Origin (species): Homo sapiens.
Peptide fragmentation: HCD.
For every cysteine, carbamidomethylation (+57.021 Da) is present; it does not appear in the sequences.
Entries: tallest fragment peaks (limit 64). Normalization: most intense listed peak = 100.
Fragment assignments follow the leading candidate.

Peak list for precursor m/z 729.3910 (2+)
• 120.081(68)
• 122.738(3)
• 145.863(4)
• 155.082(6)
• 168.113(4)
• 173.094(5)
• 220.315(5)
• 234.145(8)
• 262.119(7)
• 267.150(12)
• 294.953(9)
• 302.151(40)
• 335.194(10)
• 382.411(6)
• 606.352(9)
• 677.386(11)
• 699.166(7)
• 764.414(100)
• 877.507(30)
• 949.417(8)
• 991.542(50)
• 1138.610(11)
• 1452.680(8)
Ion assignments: 120.081 (imm. F) | 155.082 (b(2)-H2O) | 173.094 (b(2)) | 234.145 (y(2)) | 262.119 (internal-FN) | 302.151 (b(3)-H2O) | 335.194 (y(3)) | 606.352 (y(6)) | 677.386 (y(7)) | 764.414 (y(8)) | 877.507 (y(9)) | 991.542 (y(10)) | 1138.610 (y(11))
Assignment: ATFFNISAASLTSK
Match probability: 99%
PTMs: none
Chemical formula: C66H104N16O21
Precursor error: +7.7 ppm
Intensity explained: 84%
Species: Homo sapiens
Neutral mass: 1456.767 Da
Residues the ladder does not order: A1-T2, A9-L11, S13-K14